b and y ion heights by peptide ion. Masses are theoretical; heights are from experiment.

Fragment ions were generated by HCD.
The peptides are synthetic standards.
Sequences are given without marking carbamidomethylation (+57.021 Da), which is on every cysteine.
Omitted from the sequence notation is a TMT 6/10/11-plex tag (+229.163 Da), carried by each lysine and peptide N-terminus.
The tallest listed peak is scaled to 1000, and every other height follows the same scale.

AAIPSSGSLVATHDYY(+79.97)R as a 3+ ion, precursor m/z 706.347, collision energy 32
175.119 ... 470 = y1 | 301.207 ... 70 = b1 | 372.244 ... 150 = b2
417.153 ... 380 = y5^2 | 467.676 ... 310 = y6^2 | 485.328 ... 1000 = b3
503.195 ... 390 = y7^2 | 552.729 ... 270 = y8^2 | 581.212 ... 270 = y3
669.413 ... 140 = b5 | 696.239 ... 490 = y4 | 756.445 ... 80 = b6
813.467 ... 160 = b7 | 816.856 ... 200 = y14^2 | 833.298 ... 320 = y5
900.499 ... 510 = b8 | 934.345 ... 420 = y6 | 1005.383 ... 690 = y7
1013.583 ... 280 = b9 | 1104.451 ... 270 = y8 | 1112.651 ... 100 = b10
1183.688 ... 80 = b11

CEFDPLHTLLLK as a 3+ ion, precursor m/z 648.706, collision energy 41
376.276 ... 430 = y1 | 390.201 ... 120 = b1 | 477.321 ... 10 = y6^2
489.360 ... 410 = y2 | 519.243 ... 250 = b2 | 564.771 ... 40 = b7^2
602.444 ... 310 = y3 | 615.295 ... 30 = b8^2 | 666.312 ... 130 = b3
715.528 ... 230 = y4 | 781.339 ... 1000 = b4 | 816.576 ... 200 = y5
878.392 ... 140 = b5 | 953.635 ... 30 = y6 | 991.476 ... 260 = b6

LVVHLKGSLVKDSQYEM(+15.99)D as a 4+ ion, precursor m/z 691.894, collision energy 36
134.045 ... 60 = y1 | 281.080 ... 360 = y2 | 339.729 ... 100 = b4^2
343.254 ... 120 = b1 | 383.602 ... 60 = b6^3 | 396.271 ... 10 = b5^2
402.609 ... 50 = b7^3 | 410.123 ... 30 = y3 | 431.620 ... 80 = b8^3
442.323 ... 140 = b2 | 469.315 ... 40 = b9^3 | 502.337 ... 60 = b10^3
541.391 ... 200 = b3 | 573.186 ... 30 = y4 | 574.900 ... 130 = b6^2
621.423 ... 240 = b11^3 | 646.926 ... 50 = b8^2 | 659.766 ... 450 = b12^3
678.450 ... 60 = b4 | 688.776 ... 250 = b13^3 | 703.468 ... 80 = b9^2
731.463 ... 1000 = b14^3 | 753.003 ... 40 = b10^2 | 785.817 ... 400 = b15^3
828.831 ... 440 = b16^3

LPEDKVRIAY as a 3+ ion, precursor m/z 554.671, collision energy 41
182.081 ... 170 = y1 | 253.118 ... 80 = y2 | 343.254 ... 810 = b1
440.307 ... 10 = b2 | 489.819 ... 420 = y6^2 | 521.321 ... 590 = b5^2
522.303 ... 70 = y4 | 547.332 ... 120 = y7^2 | 569.350 ... 140 = b3
570.855 ... 210 = b6^2 | 611.853 ... 40 = y8^2 | 621.372 ... 70 = y5
648.906 ... 30 = b7^2 | 660.380 ... 1000 = y9^2 | 684.377 ... 320 = b4
978.630 ... 30 = y6 | 1093.657 ... 20 = y7 | 1222.699 ... 20 = y8
1319.752 ... 90 = y9